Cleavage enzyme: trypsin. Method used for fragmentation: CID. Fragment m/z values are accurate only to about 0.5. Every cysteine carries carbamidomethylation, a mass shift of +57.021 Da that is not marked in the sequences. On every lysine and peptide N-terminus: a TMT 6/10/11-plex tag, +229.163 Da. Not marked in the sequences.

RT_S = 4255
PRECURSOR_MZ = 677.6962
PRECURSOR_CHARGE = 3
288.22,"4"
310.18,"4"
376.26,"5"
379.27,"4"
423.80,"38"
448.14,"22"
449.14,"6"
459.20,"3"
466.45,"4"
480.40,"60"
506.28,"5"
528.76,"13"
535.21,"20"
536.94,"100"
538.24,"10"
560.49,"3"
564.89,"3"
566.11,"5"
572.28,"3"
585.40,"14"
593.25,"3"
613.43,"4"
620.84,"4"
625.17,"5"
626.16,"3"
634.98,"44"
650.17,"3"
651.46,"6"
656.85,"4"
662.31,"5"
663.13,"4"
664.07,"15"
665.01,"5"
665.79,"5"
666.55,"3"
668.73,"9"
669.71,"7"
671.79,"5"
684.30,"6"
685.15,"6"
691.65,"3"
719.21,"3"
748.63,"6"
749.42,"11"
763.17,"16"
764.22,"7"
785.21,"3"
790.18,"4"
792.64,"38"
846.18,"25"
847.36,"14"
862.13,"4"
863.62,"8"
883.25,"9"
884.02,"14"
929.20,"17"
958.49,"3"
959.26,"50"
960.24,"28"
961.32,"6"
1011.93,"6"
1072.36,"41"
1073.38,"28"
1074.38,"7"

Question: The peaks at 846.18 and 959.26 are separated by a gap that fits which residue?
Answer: gap=113.08; residue=leucine or isoleucine (L/I); residue mass=113.08

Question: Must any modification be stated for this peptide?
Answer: No modifications to list.

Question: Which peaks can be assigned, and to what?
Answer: 448.14 y3, 535.21 y4, 664.07 y5, 763.17 y6, 1072.36 y9, 536.94 y9^2+, 593.25 y10^2+, 846.18 b6, 959.26 b7, 528.76 b8^2+, 585.40 b9^2+, 634.98 b10^2+, 792.64 b13^2+, 929.20 b15^2+, 449.14 y3 M+1, 665.01 y5 M+1, 764.22 y6 M+1, 847.36 b6 M+1, 960.24 b7 M+1, 1073.38 y9 M+1

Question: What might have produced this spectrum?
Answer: QDSSQAIPLVVESCIR (confident)

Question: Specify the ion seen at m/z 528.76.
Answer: It is b8^2+ at m/z 528.76: the first 8 residues (QDSSQAIP), charge 2+.